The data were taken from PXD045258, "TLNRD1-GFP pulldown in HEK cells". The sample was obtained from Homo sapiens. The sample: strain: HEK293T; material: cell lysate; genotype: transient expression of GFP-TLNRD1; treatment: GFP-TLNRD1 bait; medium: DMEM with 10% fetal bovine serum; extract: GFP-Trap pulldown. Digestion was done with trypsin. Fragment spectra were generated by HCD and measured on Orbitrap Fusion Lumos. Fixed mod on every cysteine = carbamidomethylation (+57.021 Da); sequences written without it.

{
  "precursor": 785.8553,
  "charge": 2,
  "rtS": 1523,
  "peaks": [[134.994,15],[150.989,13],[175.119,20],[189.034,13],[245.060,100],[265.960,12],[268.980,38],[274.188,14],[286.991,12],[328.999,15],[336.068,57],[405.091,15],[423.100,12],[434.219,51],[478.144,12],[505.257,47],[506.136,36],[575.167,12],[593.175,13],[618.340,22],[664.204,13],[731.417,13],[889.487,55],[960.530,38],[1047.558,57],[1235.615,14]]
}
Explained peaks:
175.119  y1
274.188  y2
434.219  y3
505.257  y4
618.340  y5
731.417  y6
889.487  y8
960.530  y9
1047.558  y10
189.034  b1
336.068  b2
423.100  b3
405.091  b3-H2O
506.136  b4-H2O
593.175  b5-H2O
664.204  b6-H2O
ID: [Formyl]-CM[Oxidation]STSASALLACVR 0.90
Modifications: formylation on the N-terminus and oxidation on M2
Formula: C61H107N19O23S3
Calculated monoisotopic mass: 1569.6949 Da
Precursor mass error: +0.7 ppm
Intensity explained: 66%
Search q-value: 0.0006
Protein: Talin rod domain-containing protein 1 (TLNRD1, Q9H1K6)
Protein positions: 220-233
Species: Homo sapiens
Precursor neutral mass: 1569.696 Da
Order not shown by the fragments: S7-A8